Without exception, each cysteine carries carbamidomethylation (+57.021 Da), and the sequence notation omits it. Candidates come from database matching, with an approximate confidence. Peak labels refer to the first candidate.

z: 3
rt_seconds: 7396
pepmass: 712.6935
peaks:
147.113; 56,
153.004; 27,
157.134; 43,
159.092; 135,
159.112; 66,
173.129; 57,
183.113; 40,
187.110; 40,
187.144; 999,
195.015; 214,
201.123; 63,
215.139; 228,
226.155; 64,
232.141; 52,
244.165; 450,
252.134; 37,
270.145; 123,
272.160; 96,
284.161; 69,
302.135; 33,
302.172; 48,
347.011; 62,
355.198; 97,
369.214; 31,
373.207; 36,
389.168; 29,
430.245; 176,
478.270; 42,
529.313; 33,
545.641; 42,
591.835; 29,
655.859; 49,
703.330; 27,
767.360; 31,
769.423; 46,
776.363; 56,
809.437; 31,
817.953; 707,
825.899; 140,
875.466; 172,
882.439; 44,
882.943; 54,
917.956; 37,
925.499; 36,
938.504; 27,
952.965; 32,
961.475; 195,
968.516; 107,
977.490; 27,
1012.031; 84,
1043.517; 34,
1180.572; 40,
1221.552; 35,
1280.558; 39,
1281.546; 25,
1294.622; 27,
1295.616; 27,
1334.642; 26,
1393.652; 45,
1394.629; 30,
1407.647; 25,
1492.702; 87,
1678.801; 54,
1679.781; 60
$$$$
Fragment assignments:
y(1)	147.113
immonium W	159.092
int(LS-CO)	173.129
int(LS-H2O)	183.113
a(2)	187.144
int(LS)	201.123
b(2)	215.139
y(2)-H2O	226.155
y(2)	244.165
int(LSA)	272.160
b(3)-H2O	284.161
b(3)	302.172
b(4)-H2O	355.198
b(4)	373.207
y(3)	430.245
y(4)	529.313
y(12)-NH3 2+	703.330
y(13)-H2O 2+	767.360
y(13) 2+	776.363
y(14) 2+	825.899
y(15) 2+	882.439
y(15) 2+ 13C	882.943
y(16) 2+	917.956
y(17)-NH3 2+	952.965
y(17) 2+	961.475
y(9)	1043.517
y(10)	1180.572
y(11)	1294.622
y(11) 13C	1295.616
Shortlist:
#1 TLSAIVEQNHDDNGIVWPK: 99%
Modified residues: none
Precursor mass error: -2.8 ppm
Matched intensity: 57%
Measured neutral mass: 2135.059 Da

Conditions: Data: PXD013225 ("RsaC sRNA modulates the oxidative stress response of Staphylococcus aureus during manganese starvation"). Sample species: Staphylococcus aureus. The study examines how the atypical small RNA RsaC of Staphylococcus aureus controls the oxidative stress response, manganese import and nutritional immunity. Label-free proteomics compared cytoplasmic proteins of tested strains grown for 6 h in BHI or in manganese-depleted (chelex-treated) BHI with or without added MnCl2. The sample: material: cytoplasmic proteins; method: label-free nanoLC-MS/MS. The protease here was trypsin.